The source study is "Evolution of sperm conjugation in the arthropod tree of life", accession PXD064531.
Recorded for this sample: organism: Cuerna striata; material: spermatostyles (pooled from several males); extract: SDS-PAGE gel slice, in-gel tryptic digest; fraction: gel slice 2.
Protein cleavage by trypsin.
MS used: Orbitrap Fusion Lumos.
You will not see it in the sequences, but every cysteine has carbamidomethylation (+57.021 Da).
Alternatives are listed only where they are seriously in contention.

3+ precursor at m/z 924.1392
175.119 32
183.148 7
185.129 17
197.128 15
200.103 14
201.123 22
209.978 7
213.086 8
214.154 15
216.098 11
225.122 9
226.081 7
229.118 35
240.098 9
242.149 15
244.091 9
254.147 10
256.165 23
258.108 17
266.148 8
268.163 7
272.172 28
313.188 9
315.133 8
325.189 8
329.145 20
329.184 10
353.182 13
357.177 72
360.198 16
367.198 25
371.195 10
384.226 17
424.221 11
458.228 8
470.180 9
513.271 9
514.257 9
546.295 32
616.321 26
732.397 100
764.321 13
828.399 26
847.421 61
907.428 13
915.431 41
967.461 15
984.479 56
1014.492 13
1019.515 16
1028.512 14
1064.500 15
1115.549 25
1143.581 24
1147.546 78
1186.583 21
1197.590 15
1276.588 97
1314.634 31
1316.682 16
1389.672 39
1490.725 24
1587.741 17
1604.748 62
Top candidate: VEQIAAIAQELNTLEYHDSVSVNAR - 99%
Chemical formula: C119H192N34O42
Calculated monoisotopic mass: 2769.3933 Da
Mass error: +0.9 ppm
Matched intensity: 71%
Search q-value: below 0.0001
Precursor neutral mass: 2769.396 Da
Assigned peaks:
y1+ 175.12
int. IA 185.13
int. AQ 200.10
a2+ 201.12
int. QI-CO 214.15
int. NT 216.10
b2+ 229.12
int. EQ-H2O 240.10
int. QI 242.15
int. IAA 256.17
int. EQ 258.11
int. QIA 313.19
int. AQE 329.15
a3+ 329.18
b3+ 357.18
y3+ 360.20
int. QIAA 384.23
y8++ 424.22
y5+ 546.30
y7+ 732.40
y8+ 847.42
y16-NH3++ 915.43
y9-NH3+ 967.46
y9+ 984.48
y18-H2O++ 1014.49
y20++ 1115.55
y10+ 1147.55
b22-NH3++ 1197.59
y11+ 1276.59
y12+ 1389.67
y13+ 1490.73
y14-NH3+ 1587.74
y14+ 1604.75